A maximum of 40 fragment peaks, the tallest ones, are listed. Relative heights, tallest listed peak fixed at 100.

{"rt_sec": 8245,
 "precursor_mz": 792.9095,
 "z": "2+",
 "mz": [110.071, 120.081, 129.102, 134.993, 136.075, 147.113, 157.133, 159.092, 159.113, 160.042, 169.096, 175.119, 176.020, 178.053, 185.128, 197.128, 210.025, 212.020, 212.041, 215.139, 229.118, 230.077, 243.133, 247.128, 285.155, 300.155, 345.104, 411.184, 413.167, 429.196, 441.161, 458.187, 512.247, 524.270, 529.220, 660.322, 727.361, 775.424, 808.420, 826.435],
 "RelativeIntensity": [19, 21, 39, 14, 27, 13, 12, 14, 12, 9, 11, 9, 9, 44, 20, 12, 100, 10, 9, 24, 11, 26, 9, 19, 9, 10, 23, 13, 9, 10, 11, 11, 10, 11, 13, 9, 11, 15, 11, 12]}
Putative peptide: EIEGIGQVVALDNDL - 90%
Modifications: none; Chemical formula: C68H113N17O26; Monoisotopic mass: 1583.8043 Da; Bonds covered: 6 of 14; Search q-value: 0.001; Observed mass: 1583.804 Da
Peak identities:
a2 215.139
y2-H2O 229.118
b2 243.133
y2 247.128
internal GQV 285.155
internal IEG 300.155
internal DND 345.104
b4-H2O 411.184
b4 429.196
y4-H2O 458.187
b5-H2O 524.270
y6 660.322
b7 727.361
b8-H2O 808.420
b8 826.435

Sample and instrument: Proteolysis was carried out with trypsin. Instrument of acquisition: Q Exactive.